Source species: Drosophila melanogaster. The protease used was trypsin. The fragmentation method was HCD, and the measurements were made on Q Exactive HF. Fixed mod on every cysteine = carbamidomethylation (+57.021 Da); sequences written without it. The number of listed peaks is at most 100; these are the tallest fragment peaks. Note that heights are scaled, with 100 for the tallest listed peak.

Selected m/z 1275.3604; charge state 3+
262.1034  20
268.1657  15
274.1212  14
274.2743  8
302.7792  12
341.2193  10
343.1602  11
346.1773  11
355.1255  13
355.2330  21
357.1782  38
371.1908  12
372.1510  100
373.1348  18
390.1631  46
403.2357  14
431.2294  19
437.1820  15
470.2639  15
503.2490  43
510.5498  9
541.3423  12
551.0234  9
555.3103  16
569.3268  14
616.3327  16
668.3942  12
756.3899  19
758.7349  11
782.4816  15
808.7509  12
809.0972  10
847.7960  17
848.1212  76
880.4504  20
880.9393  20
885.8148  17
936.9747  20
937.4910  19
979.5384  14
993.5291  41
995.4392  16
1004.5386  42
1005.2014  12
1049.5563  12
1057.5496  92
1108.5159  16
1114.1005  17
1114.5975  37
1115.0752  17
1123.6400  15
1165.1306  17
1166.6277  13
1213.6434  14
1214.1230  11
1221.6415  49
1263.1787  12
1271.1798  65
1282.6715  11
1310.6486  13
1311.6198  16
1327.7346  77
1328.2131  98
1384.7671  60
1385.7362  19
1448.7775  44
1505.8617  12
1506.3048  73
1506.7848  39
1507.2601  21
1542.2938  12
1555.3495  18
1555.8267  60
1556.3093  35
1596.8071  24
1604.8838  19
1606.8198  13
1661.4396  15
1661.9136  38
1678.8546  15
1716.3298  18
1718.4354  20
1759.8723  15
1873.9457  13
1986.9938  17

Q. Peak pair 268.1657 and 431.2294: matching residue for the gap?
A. The separation is 163.0637, consistent with tyrosine (Y) at residue mass 163.0633.

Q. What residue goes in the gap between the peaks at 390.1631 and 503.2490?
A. Gap: 113.0859 | Match: leucine or isoleucine (L/I) | Residue mass: 113.0841

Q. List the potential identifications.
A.
1. PLGYPLDRPIHNEQELLQLTNVLLQDVVIIQEN (very high, 99%)

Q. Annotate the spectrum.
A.
m/z 372.1510: y3-H2O
m/z 1057.5496: y9
m/z 1327.7346: b23++
m/z 1271.1798: b22++
m/z 1221.6415: b21++
m/z 390.1631: y3
m/z 503.2490: y4
m/z 993.5291: b17++
m/z 357.1782: int. LQD
m/z 1114.5975: b19++ M+1
m/z 355.2330: int. LLQ
m/z 262.1034: y2
m/z 880.4504: b15++
m/z 936.9747: b16++
m/z 1604.8838: b28++
m/z 431.2294: b4
m/z 756.3899: b7
m/z 373.1348: y3-NH3
m/z 1555.3495: b27++
m/z 1114.1005: b19++
m/z 616.3327: y5
m/z 470.2639: int. LLQD
m/z 1661.4396: b29++
m/z 268.1657: b3
m/z 1759.8723: b15
m/z 403.2357: a4
m/z 371.1908: int. QEL
m/z 343.1602: int. QDV

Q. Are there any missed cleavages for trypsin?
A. No, none.

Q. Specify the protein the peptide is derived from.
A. Fat-body protein 1 (Fbp1, Q04691), residues 997 to 1029.

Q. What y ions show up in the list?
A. y2, y3, y4, y5 and y9.